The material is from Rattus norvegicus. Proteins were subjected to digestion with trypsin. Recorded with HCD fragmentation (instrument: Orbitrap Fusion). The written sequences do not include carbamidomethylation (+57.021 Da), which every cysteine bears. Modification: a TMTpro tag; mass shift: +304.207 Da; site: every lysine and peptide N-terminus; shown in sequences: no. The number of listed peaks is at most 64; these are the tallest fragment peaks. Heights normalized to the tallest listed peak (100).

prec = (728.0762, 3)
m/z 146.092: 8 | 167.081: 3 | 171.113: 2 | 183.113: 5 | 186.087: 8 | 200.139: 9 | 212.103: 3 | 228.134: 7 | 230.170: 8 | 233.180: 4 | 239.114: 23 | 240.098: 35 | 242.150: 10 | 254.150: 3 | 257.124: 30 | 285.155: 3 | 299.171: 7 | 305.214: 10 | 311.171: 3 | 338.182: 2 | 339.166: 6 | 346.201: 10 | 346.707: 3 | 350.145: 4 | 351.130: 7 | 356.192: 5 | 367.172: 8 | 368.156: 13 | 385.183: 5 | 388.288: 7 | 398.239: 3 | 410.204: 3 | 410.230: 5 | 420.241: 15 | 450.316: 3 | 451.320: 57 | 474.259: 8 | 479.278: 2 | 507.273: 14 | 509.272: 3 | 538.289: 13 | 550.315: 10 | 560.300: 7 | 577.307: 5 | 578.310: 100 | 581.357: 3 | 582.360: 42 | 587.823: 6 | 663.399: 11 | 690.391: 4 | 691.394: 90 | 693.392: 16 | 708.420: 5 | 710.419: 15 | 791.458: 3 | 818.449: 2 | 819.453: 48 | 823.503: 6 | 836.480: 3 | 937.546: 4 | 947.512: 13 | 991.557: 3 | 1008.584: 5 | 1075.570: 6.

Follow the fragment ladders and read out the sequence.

The precursor ion (m/z 728.0762, charge 3+) has a neutral mass of 2181.207 Da.

Beginning at water plus a proton (19.018), read the y ions from the C-terminus:
y1 451.320: +432.302 = K(+304.21)
y2 582.360: +131.040 = M
y3 710.419: +128.059 = Q
y4 823.503: +113.084 = L/I
y5 937.546: +114.043 = N
y6 1008.584: +71.038 = A
From the last y ion to the whole peptide (MH+): 1173.63 = unidentified residues

Beginning at a proton (1.007), read the b ions from the N-terminus:
b1 420.241: +419.234 = D with the terminal +304.21
b2 507.273: +87.032 = S
b3 578.310: +71.037 = A
b4 691.394: +113.084 = L/I
b5 819.453: +128.059 = Q
b6 947.512: +128.059 = Q
b7 1075.570: +128.058 = Q

b 1075.570 plus y 1008.584 differs from the neutral mass plus two protons by 99.07 = V

The matched peptide is DSAIQQQVANLQMK, calculated mass 2181.207 Da. The ladders do not distinguish L from I.

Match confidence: very strong, 99%
Peaks accounted for: 171.113 internal VA, 186.087 internal AN, 200.139 internal QV-CO, 228.134 internal QV, 242.150 internal IQ, 257.124 internal QQ, 285.155 internal VAN, 299.171 internal QVA, 305.214 tag ion, 356.192 internal QQV, 385.183 internal QQQ, 398.239 internal VANL, 420.241 b1, 451.320 y1, 479.278 a2, 507.273 b2, 550.315 a3, 560.300 b3-H2O, 578.310 b3, 582.360 y2, 663.399 a4, 691.394 b4, 693.392 y3-NH3, 710.419 y3, 791.458 a5, 819.453 b5, 823.503 y4, 937.546 y5, 947.512 b6, 991.557 y6-NH3, 1008.584 y6, 1075.570 b7